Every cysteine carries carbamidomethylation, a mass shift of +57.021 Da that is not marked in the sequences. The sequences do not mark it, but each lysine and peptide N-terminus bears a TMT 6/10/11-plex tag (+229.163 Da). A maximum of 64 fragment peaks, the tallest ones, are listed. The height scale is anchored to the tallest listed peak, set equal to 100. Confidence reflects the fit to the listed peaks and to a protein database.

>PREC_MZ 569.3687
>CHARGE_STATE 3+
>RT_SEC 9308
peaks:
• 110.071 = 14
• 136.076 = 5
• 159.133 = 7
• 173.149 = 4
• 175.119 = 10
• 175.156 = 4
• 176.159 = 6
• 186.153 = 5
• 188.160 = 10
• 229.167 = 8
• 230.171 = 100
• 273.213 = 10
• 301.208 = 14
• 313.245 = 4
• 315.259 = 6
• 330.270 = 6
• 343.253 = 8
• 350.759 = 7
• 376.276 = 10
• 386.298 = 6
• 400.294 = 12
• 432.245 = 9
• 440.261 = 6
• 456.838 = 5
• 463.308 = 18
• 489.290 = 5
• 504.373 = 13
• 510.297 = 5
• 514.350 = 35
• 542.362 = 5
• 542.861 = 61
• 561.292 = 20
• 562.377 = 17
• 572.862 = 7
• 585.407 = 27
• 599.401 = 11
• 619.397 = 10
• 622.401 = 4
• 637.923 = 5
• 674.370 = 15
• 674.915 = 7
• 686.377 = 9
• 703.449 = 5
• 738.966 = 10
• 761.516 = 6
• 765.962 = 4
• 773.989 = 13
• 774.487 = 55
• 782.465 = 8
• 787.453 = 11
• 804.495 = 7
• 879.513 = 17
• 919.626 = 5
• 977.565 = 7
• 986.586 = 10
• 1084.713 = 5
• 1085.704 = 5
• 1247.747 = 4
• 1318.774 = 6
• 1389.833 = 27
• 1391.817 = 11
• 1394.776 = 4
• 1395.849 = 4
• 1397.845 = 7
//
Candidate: AMELLKVSK
Certainty: 99%
Runners-up: none found
Chemical formula: C69[13C]12H143N14[15N]3O19S
Backbone bonds with an ion: 8 of 8
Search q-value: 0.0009
Species: Mus musculus
Precursor neutral mass: 1705.084 Da
Residues the ladder does not order: none
Peak identities: 230.171 (intact tag), 273.213 (a1), 301.208 (b1), 376.276 (y1), 432.245 (b2), 463.308 (y2), 561.292 (b3), 562.377 (y3), 572.862 (b6^2), 622.401 (b7^2), 637.923 (y7^2), 674.370 (b4), 703.449 (y8^2), 787.453 (b5), 919.626 (y4)

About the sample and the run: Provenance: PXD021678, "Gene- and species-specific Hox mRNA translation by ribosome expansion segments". The sample originates from Mus musculus. The sample: strain: C3H/10T1/2; material: cell lysate; extract: 4xS1m aptamer RNA pulldown, RNase A eluate. Proteins were subjected to digestion with trypsin. Acquired on LTQ Orbitrap Elite with HCD.